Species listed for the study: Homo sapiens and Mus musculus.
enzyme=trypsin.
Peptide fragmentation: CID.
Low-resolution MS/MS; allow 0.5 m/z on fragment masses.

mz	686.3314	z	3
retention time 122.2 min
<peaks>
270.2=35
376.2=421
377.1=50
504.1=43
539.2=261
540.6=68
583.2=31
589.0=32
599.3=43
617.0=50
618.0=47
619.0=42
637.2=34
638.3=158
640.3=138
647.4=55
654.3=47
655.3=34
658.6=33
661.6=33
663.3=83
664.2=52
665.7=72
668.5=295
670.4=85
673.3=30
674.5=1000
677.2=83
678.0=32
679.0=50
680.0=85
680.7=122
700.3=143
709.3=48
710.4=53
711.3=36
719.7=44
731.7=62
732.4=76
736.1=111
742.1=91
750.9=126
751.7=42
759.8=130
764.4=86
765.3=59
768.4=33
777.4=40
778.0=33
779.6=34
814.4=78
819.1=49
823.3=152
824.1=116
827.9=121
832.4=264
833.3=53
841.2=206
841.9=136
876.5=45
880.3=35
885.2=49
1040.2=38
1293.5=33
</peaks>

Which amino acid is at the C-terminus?
Lysine [K].

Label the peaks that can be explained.
y1 = 376.2; y2 = 539.2; y3 = 640.3; y9^2 = 663.3; y10^2 = 719.7; y11^2 = 777.4; y12^2 = 827.9; b5 = 504.1; b13^2 = 709.3; b14^2 = 759.8; b15^2 = 841.2; b13-18^2 = 700.3; b14-18^2 = 750.9; b15-18^2 = 832.4; precursor-18^3 = 680.7; y1+i = 377.1

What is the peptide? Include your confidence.
[+42.0106]-GSTDTDIEELENATYK[+229.1629] (very high, 99%)

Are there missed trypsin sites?
It has none.

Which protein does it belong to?
Dual specificity calcium/calmodulin-dependent 3',5'-cyclic nucleotide phosphodiesterase 1A (Pde1a, Q61481, Mus musculus), residues 2 to 17.

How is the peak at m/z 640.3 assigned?
The peak at m/z 640.3 comes from y3, that is, the last 3 residues (TYK), charge 1+.

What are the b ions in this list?
b5, b13, b14 and b15.